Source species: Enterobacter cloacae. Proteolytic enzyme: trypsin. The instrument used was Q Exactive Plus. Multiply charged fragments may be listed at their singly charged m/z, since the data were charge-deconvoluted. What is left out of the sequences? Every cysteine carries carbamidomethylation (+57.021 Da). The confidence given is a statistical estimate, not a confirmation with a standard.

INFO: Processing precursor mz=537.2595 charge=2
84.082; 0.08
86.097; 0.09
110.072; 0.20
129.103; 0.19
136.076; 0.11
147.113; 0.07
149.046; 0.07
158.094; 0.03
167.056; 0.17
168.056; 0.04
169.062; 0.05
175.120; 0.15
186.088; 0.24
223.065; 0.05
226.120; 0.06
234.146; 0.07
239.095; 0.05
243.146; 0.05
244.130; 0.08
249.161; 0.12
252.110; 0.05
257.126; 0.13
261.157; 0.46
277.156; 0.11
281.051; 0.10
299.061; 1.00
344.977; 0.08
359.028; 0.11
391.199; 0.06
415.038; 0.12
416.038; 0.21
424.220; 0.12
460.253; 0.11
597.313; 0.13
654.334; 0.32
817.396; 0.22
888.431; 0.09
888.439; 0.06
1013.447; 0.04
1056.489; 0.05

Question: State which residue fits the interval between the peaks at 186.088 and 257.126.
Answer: That is a gap of 71.038, so it matches alanine (A) (residue mass 71.037).

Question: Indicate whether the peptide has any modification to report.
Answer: No.

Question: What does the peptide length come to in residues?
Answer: Residue count: 10.

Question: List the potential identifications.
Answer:
* ANAYGHGIDR (prob. 0.99)

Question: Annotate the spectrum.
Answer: imm L/I (86.097), imm H (110.072), imm Y (136.076), a2 (158.094), b2-NH3 (169.062), y1 (175.120), b2 (186.088), int. GHG (252.110), b3 (257.126), y4 (460.253), y5 (597.313), y6 (654.334), y7 (817.396), y8 (888.431)

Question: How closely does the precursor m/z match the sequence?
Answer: Since the calculated m/z is 537.2598, the error works out to -0.5 ppm.

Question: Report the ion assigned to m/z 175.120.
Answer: Peak at m/z 175.120, assigned y1: the last residue (R), charge 1+.

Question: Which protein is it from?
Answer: Alanine racemase (dadX, A0AA42QW87), residues 36 to 45 (other genes whose proteins hold it: 3).

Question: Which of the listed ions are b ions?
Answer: b2 and b3.